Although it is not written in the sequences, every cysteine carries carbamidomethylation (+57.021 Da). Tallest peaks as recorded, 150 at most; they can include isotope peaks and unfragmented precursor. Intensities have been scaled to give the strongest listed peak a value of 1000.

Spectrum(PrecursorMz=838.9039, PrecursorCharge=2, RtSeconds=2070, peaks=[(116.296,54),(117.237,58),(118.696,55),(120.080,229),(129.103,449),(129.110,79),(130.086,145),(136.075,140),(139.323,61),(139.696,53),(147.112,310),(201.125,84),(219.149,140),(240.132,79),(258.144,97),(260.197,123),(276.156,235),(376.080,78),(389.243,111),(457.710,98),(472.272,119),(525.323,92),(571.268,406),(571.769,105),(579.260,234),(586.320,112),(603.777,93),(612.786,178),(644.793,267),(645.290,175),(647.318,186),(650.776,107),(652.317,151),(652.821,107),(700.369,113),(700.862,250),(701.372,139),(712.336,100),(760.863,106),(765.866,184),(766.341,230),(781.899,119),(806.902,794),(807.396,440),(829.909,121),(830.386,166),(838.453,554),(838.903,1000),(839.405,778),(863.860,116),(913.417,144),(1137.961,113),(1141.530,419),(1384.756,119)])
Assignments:
147.112	y1+ +K
276.156	y2+ +E
389.243	y3+ +I
647.318	b5+
913.417	b7+ +HE
1141.530	b9+ +ID
571.268	b9++
644.793	b10++ +M[+15.9949]
129.103	y1-H2O+
130.086	y1-NH3+
258.144	y2-H2O+
806.902	parent-CH4SO++
830.386	parent-NH3++
838.903	parent++
120.080	imm(F)
571.769	b9++ isotope
645.290	b10++ isotope
839.405	parent++ isotope
Likeliest peptide: DFIRDHEIDM[+15.9949]IEK
Estimated probability: 99%
Not ruled out: none close
Chemical formula: C72H113N19O25S
Theoretical neutral mass: 1675.7876 Da
Mass error: +3.4 ppm
Explained intensity: 55%
Backbone bonds with an ion: 6 of 12
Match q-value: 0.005
Protein: Glucose-6-phosphate isomerase (pgi, B0MH85)
Residues: 13-25
Measured neutral mass: 1675.793 Da
Residues the ladder does not order: D1-D5, H6-E7, I8-D9

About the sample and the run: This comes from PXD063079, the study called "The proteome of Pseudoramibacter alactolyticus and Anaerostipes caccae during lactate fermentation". The study covers Anaerostipes caccae and Pseudoramibacter alactolyticus. Sample conditions: material: cells; time: mid-exponential phase. Protease used: trypsin. Spectra were acquired by HCD fragmentation; the instrument was Q Exactive.